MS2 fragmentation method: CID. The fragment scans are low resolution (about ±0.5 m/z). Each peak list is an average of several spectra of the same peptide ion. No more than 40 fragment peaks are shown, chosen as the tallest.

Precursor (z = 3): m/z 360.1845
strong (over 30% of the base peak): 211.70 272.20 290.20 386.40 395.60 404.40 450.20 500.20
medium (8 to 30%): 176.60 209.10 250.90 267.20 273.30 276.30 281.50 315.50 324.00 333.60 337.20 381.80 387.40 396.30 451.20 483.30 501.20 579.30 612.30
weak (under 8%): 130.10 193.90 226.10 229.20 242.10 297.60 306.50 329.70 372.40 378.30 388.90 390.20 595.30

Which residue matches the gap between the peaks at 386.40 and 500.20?
A residue mass of 114.04, that of asparagine (N), matches the observed gap of 113.80.

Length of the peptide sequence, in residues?
9 residues long.

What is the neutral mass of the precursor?
That works out to 1077.532 Da: (m/z − 1.00728) × 3.

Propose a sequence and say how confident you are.
AHQIENNPR (prob. 99%)

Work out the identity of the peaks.
- y4, 500.20
- y2, 272.20
- b5^2, 290.20
- b7^2, 404.40
- b4, 450.20
- y3, 386.40
- y4^2, 250.90
- b5, 579.30
- y4 isotope, 501.20
- y5^2, 315.50
- y5-NH3, 612.30
- b3, 337.20
- b2, 209.10
- b4 isotope, 451.20
- b4^2, 226.10

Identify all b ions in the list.
b2, b3, b4, b5 and b7.

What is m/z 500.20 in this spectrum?
m/z: 500.20 | Ion: y4 | Description: the last 4 residues (NNPR), charge 1+

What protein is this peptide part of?
Pyridoxine/pyridoxamine 5'-phosphate oxidase (pdxH, P0AFI7), residues 90 to 98.